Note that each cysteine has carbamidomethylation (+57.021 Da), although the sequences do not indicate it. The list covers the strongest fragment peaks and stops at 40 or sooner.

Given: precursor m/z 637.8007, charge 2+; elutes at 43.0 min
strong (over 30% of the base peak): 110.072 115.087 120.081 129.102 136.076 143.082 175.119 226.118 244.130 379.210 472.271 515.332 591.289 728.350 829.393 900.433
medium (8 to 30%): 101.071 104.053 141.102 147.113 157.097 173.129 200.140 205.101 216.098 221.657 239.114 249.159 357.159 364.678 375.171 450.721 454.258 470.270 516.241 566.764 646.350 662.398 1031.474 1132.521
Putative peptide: [Carbamyl]-VTMATHPDGFR
Probability correct: 0.99
PTMs: carbamylation on the N-terminus
Chemical formula: C54H83N17O17S
Theoretical neutral mass: 1273.5874 Da
Mass error: -0.4 ppm
Cleavages seen: 8 of 10
Observed mass: 1273.587 Da
Residues whose order the peaks leave open: P7-D8, G9-F10
Annotated peaks:
175.119  y1
379.210  y3
591.289  y5
728.350  y6
364.678  y6^2
829.393  y7
900.433  y8
450.721  y8^2
1031.474  y9
516.241  y9^2
1132.521  y10
566.764  y10^2
143.082  b1
244.130  b2
375.171  b3
226.118  b2-H2O
357.159  b3-H2O
115.087  a1
239.114  internal TH
104.053  imm(M)
110.072  imm(H)
120.081  imm(F)

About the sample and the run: Organism(s): Homo sapiens. Peptides were generated by digestion with trypsin. The peptide ions were fragmented by HCD.